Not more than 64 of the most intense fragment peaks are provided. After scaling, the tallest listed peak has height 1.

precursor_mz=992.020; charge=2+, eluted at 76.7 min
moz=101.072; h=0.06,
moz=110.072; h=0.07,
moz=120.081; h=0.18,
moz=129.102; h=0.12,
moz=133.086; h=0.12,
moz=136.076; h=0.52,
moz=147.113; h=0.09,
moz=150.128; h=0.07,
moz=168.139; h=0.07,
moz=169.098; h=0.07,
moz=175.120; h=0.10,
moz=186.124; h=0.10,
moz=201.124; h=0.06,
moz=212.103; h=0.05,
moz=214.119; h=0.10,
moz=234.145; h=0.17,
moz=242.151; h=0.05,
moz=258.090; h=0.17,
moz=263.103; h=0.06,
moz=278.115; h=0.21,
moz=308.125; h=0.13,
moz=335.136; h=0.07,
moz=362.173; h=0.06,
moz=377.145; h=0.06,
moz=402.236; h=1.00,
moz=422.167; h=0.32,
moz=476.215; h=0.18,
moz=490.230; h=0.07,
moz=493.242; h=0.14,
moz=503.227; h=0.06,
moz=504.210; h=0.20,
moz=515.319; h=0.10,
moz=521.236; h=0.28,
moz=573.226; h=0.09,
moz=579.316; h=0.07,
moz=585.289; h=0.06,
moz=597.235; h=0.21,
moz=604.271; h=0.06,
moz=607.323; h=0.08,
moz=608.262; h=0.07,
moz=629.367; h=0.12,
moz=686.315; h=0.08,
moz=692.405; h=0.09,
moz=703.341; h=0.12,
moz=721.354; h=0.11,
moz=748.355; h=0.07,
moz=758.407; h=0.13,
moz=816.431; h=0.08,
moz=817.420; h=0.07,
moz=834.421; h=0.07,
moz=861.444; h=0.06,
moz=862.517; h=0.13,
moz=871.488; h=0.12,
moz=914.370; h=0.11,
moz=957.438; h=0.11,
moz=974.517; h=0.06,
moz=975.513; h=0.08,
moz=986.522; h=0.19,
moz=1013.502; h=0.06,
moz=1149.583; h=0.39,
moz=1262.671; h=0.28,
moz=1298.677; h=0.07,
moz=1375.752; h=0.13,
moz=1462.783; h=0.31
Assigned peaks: y1 +K 147.113 | y2 +S 234.145 | y4 +PA 402.236 | y5 +L 515.319 | y6 +N 629.367 | y7 +E 758.407 | y8 +L 871.488 | y9 +D 986.522 | y10 +Y 1149.583 | y11 +L 1262.671 | y12 +L 1375.752 | y13 +S 1462.783 | b3 +SGY 308.125 | b4 +N 422.167 | b5 +V 521.236 | b7 +SL 721.354 | y1-H2O 129.102 | b5-H2O 503.227 | b5-NH3 504.210 | b7-H2O 703.341 | b8-H2O 816.431 | a5 493.242 | PA internal 169.098 | NV-CO internal 186.124 | SL internal 201.124 | NV internal 214.119 | YN internal 278.115 | GYN internal 335.136 | imm(Y) 136.076
Best hit: SGYNVSLLYDLENLPASK
Chance of being right: 90%
Formula: C89H139N21O30
Matched intensity: 65%
Bonds covered: 14 of 17
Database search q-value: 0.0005
Protein match: Actin-related protein 2/3 complex subunit 2 (ARPC2, O15144)
Protein positions: 89-106
Taxon: Homo sapiens
Neutral mass: 1982.025 Da
Termini: one end was not made by the enzyme
Order not fixed by the main ion series: S1-Y3, P15-A16

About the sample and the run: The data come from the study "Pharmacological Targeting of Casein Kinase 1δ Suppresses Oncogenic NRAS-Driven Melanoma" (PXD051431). The specimen is from Homo sapiens. Sample details: strain: SK-MEL-103; material: cells; treatment: bait: FLAG-S-NRAS Q61R; extract: tandem affinity purification (anti-FLAG then S-protein). Digestion protease: trypsin. Spectra were recorded on Q Exactive using HCD fragmentation.